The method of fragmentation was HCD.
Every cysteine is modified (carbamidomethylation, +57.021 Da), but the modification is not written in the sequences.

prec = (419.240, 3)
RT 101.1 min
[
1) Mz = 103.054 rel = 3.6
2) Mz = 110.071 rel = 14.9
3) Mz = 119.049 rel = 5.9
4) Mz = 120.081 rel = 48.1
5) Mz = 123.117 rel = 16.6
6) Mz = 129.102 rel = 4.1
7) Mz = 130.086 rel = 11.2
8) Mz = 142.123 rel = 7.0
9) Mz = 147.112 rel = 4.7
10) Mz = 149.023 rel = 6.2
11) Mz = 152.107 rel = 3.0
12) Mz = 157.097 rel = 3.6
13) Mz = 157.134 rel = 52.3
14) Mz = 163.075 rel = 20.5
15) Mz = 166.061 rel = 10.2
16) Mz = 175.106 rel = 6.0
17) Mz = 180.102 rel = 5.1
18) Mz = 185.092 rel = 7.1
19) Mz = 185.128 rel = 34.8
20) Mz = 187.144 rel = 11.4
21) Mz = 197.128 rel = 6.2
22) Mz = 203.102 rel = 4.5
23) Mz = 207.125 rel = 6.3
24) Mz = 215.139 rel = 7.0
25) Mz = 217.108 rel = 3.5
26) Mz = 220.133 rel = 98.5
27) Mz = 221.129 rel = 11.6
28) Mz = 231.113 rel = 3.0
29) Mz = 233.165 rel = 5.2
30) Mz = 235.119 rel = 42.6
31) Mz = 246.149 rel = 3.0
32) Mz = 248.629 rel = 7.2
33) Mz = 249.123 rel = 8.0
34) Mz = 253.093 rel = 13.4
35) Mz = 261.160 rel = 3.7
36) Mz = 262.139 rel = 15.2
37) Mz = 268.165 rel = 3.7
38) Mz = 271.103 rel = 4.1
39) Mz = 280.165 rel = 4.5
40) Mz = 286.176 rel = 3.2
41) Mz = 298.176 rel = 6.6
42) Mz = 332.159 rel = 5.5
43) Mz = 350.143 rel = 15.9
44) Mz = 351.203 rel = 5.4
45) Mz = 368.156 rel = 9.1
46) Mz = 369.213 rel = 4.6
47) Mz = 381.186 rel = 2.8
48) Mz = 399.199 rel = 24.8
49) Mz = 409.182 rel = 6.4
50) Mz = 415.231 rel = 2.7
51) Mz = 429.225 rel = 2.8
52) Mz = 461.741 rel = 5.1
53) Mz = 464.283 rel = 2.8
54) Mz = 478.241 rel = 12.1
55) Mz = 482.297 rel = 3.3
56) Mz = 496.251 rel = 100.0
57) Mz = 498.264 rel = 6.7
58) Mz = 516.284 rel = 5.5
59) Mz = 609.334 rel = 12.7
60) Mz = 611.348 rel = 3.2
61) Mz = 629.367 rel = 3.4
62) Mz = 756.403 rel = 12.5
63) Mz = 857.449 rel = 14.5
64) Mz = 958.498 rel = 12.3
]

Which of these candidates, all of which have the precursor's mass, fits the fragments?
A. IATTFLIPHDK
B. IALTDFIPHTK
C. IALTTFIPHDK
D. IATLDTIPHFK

Candidate C: IALTTFIPHDK. Matching the b and y ions to the spectrum gives 8 for A, 5 for B, 11 for C and 5 for D.

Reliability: very strong
Interpreted peaks: 147.112 y1; 262.139 y2; 399.199 y3; 496.251 y4; 248.629 y4^2; 609.334 y5; 756.403 y6; 857.449 y7; 429.225 y7^2; 958.498 y8; 185.128 b2; 129.102 y1-H2O; 130.086 y1-NH3; 381.186 y3-H2O; 478.241 y4-H2O; 482.297 b5-H2O; 629.367 b6-H2O; 157.134 a2; 175.106 internal TT-CO; 185.092 internal TT-H2O; 187.144 internal LT-CO; 197.128 internal LT-H2O; 203.102 internal TT; 207.125 internal PH-CO; 215.139 internal LT; 221.129 internal TF-CO; 231.113 internal TF-H2O; 233.165 internal FI-CO; 235.119 internal PH; 249.123 internal TF; 253.093 internal HD; 261.160 internal FI; 268.165 internal ALT-H2O; 286.176 internal ALT; 350.143 internal PHD; 110.071 imm(H); 120.081 imm(F)